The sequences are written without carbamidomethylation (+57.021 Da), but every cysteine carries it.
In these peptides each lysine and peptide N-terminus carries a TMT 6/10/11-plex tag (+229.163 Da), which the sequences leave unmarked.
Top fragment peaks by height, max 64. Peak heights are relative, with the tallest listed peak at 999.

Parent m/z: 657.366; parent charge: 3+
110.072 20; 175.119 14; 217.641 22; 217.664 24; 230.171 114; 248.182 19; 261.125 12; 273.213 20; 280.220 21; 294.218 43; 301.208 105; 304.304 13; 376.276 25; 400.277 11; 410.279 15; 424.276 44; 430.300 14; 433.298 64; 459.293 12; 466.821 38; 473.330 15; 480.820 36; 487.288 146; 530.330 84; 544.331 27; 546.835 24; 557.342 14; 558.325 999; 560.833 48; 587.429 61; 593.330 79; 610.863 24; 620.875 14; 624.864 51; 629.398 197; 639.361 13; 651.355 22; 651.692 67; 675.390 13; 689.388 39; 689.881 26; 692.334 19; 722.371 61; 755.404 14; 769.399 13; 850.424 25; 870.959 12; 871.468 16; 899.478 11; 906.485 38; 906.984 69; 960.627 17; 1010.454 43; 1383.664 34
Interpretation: KPYICQECGK (prob. 99%)
Calculated mass: 1969.0734 Da | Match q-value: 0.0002
Peak annotations: {"intact tag": 230.17, "b1²⁺": 294.22, "y1": 376.28, "b3²⁺": 424.28, "y2": 433.30, "b4²⁺": 480.82, "b5²⁺": 560.83, "b1": 587.43, "y3": 593.33, "b6²⁺": 624.86, "precursor-NH3³⁺": 651.69, "b7²⁺": 689.39, "y9²⁺": 692.33, "y4": 722.37, "b8²⁺": 769.40, "y5": 850.42, "b4": 960.63, "y6": 1010.45, "y9": 1383.66}

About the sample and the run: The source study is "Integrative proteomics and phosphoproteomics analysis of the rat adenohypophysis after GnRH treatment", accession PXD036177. Sample: Rattus norvegicus. The digestion used trypsin. For these measurements the instrument was Q Exactive HF and fragmentation was done by HCD.